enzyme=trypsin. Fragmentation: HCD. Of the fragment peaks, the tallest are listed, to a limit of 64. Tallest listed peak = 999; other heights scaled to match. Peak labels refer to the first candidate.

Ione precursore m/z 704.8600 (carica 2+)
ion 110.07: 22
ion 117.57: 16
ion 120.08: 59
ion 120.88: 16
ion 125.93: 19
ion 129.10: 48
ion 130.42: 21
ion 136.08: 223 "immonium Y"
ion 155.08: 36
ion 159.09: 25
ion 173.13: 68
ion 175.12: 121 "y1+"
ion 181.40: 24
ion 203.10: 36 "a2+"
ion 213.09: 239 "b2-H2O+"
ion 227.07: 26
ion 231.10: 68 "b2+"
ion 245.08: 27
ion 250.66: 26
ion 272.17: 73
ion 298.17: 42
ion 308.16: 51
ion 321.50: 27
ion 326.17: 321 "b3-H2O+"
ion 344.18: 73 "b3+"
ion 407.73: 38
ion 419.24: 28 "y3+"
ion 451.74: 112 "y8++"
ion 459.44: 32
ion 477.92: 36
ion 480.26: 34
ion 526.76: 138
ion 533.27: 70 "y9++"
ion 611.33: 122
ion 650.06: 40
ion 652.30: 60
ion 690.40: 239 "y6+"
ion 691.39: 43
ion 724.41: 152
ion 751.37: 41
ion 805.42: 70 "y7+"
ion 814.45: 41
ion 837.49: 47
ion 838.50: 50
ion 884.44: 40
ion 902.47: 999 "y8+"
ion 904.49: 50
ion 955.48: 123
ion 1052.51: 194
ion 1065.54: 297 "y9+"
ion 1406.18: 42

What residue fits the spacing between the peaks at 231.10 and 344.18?
Observed 113.08, residue mass 113.08, matched to leucine or isoleucine (L/I).

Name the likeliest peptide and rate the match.
ETIYPN(+0.98)ASLLMR
Confidence: 99%

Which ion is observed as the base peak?
m/z 902.47 corresponds to y8+, i.e. the last 8 residues (PNASLLMR), charge 1+.